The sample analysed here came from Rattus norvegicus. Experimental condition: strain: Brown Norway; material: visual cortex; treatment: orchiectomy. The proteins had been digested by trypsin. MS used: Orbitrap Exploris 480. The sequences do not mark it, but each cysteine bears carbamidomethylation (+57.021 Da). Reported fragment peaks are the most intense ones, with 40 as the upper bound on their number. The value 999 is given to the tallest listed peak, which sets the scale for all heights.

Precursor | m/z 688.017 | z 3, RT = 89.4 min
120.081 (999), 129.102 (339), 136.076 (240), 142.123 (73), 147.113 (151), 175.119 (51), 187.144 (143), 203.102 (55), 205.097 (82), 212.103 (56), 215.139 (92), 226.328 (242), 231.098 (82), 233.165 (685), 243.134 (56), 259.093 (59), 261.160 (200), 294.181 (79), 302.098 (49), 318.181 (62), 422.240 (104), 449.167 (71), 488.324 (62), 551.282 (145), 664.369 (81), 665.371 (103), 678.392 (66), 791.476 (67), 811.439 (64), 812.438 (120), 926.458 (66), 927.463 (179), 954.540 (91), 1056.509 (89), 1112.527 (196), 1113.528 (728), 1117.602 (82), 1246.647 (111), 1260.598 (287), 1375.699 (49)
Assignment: ITTEEEIEYYIQQFKK (confidence 0.90)
PTMs: none; Elemental formula: C95H144N20O31; Bond coverage: 7 of 15; Source protein: Bifunctional epoxide hydrolase 2 (Ephx2, P80299); Protein positions: 440-455; Taxon: Rattus norvegicus; Precursor neutral mass: 2061.029 Da
Assignments: 120.081 = imm. F, 129.102 = y1-18, 136.076 = imm. Y, 147.113 = y1, 187.144 = a2, 215.139 = b2, 678.392 = y5, 791.476 = y6, 954.540 = y7, 1117.602 = y8, 1246.647 = y9
Likely co-fragmented peptide: IFGEDFIEQFK (2+, m/z 686.84): 261.160 = b2, 294.181 = y2, 318.181 = b3, 422.240 = y3, 551.282 = y4, 664.369 = y5, 811.439 = y6, 926.458 = y7, 1112.527 = y9